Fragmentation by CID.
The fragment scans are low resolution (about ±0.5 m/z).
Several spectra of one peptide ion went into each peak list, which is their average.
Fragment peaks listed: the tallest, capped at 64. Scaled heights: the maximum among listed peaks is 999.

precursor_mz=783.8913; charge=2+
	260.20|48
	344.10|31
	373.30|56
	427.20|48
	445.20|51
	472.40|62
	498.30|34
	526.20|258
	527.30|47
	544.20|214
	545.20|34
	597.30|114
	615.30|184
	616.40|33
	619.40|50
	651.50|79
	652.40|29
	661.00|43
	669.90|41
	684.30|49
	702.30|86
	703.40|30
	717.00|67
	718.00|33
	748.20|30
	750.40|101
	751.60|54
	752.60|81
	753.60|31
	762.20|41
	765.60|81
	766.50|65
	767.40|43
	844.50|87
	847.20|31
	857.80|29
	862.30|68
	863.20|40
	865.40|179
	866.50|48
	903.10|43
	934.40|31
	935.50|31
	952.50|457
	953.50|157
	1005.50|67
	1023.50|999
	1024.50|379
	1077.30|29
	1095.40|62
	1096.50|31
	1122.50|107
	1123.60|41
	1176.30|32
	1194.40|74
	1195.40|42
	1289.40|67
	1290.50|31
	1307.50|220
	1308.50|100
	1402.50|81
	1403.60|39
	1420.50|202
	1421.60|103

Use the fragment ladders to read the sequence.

The uncharged mass of the precursor at m/z 783.8913 (2+) is 1565.768 Da.

y series, reading in from the C-terminus, initial value water plus a proton (19.018):
y2 260.20: +241.18 = a gap, perhaps K/Q + L/I
y3 373.30: +113.10 = L/I
y4 472.40: +99.10 = V
y5 619.40: +147.00 = possibly F, or M(+15.99)
y6 750.40: +131.00 = M
y7 865.40: +115.00 = D
y8 952.50: +87.10 = S
y9 1023.50: +71.00 = A
y10 1122.50: +99.00 = V
The whole peptide (MH+) lies 444.28 above the last y ion, matching a stretch that the mass alone does not identify

The b-ion series, read from the N-terminus, with a start of 1.007 (one proton):
b ion 344.10: +343.09 = a stretch that the mass alone does not identify
b ion 445.20: +101.10 = T
b ion 544.20: +99.00 = V
b ion 615.30: +71.10 = A
b ion 702.30: +87.00 = S
b ion 1095.40: +393.10 = a stretch that the mass alone does not identify
b ion 1194.40: +99.00 = V
b ion 1307.50: +113.10 = L/I
b ion 1420.50: +113.00 = L/I
Gap from the last b ion to MH+ - H2O: 128.26 = K/Q

The steps fix {343.09}TVASDM{147.00}VLL(K/Q), where a mass stands for residues that they leave open. L stands for leucine or isoleucine, which have the same mass.

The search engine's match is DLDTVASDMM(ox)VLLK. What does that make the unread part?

The gap of 343.09 is DLD, calculated 343.138.
The gap of 147.00 is M(ox), calculated 147.035.
The peptide's calculated mass is 1565.768 Da.

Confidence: high, 85%
Could also be: DLDTVASDM(ox)MVLLK [very low, 15%]
Annotated peaks (first sequence):
m/z 260.20: y2
m/z 344.10: b3
m/z 373.30: y3
m/z 427.20: b4-H2O
m/z 445.20: b4
m/z 472.40: y4
m/z 526.20: b5-H2O
m/z 527.30: b5-H2O iso1
m/z 544.20: b5
m/z 545.20: b5 iso1
m/z 597.30: b6-H2O
m/z 615.30: b6
m/z 616.40: b6 iso1
m/z 619.40: y5
m/z 669.90: y12++
m/z 684.30: b7-H2O
m/z 702.30: b7
m/z 703.40: b7 iso1
m/z 750.40: y6
m/z 751.60: y6 iso1
m/z 865.40: y7
m/z 866.50: y7 iso1
m/z 934.40: y8-H2O
m/z 935.50: y8-NH3
m/z 952.50: y8
m/z 953.50: y8 iso1
m/z 1005.50: y9-H2O
m/z 1023.50: y9
m/z 1024.50: y9 iso1
m/z 1077.30: b10-H2O
m/z 1095.40: b10
m/z 1096.50: b10 iso1
m/z 1122.50: y10
m/z 1123.60: y10 iso1
m/z 1194.40: b11
m/z 1195.40: b11 iso1
m/z 1307.50: b12
m/z 1308.50: b12 iso1
m/z 1402.50: b13-H2O
m/z 1403.60: b13-H2O iso1
m/z 1420.50: b13
m/z 1421.60: b13 iso1